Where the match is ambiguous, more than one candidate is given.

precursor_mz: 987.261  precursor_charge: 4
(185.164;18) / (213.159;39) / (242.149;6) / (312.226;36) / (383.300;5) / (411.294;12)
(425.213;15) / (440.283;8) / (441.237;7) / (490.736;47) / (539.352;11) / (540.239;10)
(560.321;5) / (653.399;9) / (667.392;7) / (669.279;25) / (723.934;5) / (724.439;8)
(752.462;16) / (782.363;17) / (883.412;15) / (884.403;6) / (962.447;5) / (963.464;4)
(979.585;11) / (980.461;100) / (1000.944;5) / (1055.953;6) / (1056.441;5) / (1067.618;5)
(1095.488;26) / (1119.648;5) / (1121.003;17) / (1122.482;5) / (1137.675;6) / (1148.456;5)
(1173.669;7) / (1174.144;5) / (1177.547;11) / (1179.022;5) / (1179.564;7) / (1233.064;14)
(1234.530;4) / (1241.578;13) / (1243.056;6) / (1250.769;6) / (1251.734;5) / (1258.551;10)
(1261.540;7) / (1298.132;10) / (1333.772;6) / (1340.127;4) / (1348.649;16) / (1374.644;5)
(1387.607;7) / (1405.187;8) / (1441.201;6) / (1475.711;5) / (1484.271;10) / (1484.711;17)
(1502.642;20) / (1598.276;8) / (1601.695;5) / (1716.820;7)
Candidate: LVVVGAGGVGK[Acetyl]SALTIQLIQNHFVDEYDPTIEDSYR
Match confidence: secure
PTMs: acetylation on K11; Theoretical neutral mass: 3945.0160 Da; Explained intensity: 80%; Bond coverage: 24 of 35; Observed mass: 3945.015 Da; Order taken from the database: L1-V2, G5-A6, G10-K11, S12-A13, I19-F23, S34-R36
Assigned peaks: y8 (980.46), y8^2 (490.74), b2 (213.16), b3 (312.23), y9 (1095.49), y5 (669.28), y12 (1502.64), a2 (185.16), y18^2 (1121.00), y6 (782.36), y22^2 (1348.65), b9 (752.46), y7 (883.41), y3 (425.21), y20-17^2 (1233.06), y20^2 (1241.58), b4 (411.29), y19^2 (1177.55), b6 (539.35), b11 (979.59), y21^2 (1298.13), y10 (1258.55), y4 (540.24), b8 (653.40), y23^2 (1405.19), b16-17^2 (724.44), y11 (1387.61), b15-18^2 (667.39), b15-18 (1333.77), b13 (1137.68), IQ internal (242.15), y17-17^2 (1055.95), y13 (1601.70), y8-18 (962.45), b13-18 (1119.65), b13-18^2 (560.32), y25-17^2 (1475.71), a4 (383.30), b16-18^2 (723.93), y22-17^2 (1340.13)

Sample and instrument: The analysed material came from Homo sapiens. Experimental condition: strain: HEK293T; material: virus-like particles; genotype: GAG-unrelated bait (control). The peptides come from proteins digested with trypsin. The peptide ions were fragmented by HCD.